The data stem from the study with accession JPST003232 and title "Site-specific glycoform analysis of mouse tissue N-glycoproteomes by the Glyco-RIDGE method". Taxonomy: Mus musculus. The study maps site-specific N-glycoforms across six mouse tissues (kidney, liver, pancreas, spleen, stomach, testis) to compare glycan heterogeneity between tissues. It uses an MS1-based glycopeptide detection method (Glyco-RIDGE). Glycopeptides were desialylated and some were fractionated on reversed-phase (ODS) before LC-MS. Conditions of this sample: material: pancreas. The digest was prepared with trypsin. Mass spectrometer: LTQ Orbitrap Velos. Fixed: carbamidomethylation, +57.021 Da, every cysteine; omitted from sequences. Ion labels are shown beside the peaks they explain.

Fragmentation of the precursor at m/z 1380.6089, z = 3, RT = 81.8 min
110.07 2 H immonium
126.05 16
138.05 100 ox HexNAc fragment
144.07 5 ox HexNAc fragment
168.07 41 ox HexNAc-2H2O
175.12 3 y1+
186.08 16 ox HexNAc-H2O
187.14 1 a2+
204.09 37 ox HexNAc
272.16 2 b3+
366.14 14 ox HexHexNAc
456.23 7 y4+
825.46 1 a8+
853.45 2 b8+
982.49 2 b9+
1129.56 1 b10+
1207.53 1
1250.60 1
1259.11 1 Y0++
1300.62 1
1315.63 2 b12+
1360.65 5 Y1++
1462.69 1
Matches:
* TLGISPFHEFADVVFTAN(+1622.58)DSGHR (confidence 90%)
Mods: an N-glycan of composition HexNAc4Hex5 on N18
Calculated mass: 4138.7900 Da
Error: +3.6 ppm
Share of listed intensity explained: 92%
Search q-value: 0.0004
Measured neutral mass: 4138.805 Da
Order not shown by the fragments: T1-G3, I4-H8, A11-D12, V13-D19, S20-H22